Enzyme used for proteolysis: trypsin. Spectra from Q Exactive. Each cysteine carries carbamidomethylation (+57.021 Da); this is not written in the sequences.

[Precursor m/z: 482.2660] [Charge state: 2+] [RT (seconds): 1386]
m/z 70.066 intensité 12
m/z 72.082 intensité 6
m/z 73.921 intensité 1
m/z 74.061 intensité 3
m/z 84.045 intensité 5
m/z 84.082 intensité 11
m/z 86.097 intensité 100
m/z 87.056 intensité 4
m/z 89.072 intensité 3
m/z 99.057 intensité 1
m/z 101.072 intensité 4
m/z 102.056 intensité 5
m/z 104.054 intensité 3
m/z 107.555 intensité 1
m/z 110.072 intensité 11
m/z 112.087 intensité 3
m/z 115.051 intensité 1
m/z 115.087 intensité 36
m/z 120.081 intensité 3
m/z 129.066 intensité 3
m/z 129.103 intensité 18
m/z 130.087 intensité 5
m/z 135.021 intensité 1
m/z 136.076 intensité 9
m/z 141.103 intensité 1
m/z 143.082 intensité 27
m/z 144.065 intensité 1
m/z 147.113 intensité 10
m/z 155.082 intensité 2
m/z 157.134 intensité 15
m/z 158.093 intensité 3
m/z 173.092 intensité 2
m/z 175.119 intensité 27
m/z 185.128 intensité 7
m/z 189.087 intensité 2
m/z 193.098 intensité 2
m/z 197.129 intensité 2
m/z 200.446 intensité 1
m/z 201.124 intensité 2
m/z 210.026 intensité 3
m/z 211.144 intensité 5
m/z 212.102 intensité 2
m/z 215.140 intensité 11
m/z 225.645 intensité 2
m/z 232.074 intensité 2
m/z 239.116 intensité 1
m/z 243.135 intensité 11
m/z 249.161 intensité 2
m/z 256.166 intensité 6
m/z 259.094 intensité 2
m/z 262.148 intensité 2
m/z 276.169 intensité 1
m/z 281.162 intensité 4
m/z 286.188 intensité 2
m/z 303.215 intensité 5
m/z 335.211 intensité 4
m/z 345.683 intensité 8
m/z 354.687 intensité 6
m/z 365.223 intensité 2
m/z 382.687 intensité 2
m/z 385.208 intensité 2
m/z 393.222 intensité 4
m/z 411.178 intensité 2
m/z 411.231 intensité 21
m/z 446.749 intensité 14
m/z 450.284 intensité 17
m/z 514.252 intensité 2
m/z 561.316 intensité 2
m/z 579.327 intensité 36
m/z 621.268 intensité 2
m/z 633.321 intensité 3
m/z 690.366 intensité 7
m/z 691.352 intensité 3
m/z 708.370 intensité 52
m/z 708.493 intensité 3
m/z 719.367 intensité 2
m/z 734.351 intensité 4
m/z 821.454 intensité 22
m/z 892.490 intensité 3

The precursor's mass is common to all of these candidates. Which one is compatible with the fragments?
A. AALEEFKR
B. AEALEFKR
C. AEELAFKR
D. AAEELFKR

AALEEFKR, listed as A.

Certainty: high
Annotation: imm. E-H2O = 84.05, imm. K-NH3 = 84.08, imm. L/I = 86.10, imm. E = 102.06, imm. R-NH3 = 112.09, a2 = 115.09, imm. F = 120.08, b2 = 143.08, int AL-CO = 157.13, y1-NH3 = 158.09, y1 = 175.12, int AL = 185.13, int LE-CO = 215.14, int LE = 243.14, b3 = 256.17, int EE = 259.09, int FK = 276.17, y4-H2O²⁺ = 281.16, y2-NH3 = 286.19, y2 = 303.22, y5-H2O²⁺ = 345.68, y5²⁺ = 354.69, b4 = 385.21, y6²⁺ = 411.23, y7²⁺ = 446.75, y3 = 450.28, b5 = 514.25, y4-H2O = 561.32, y4 = 579.33, y5-H2O = 690.37, y5 = 708.37, y6 = 821.45, y7 = 892.49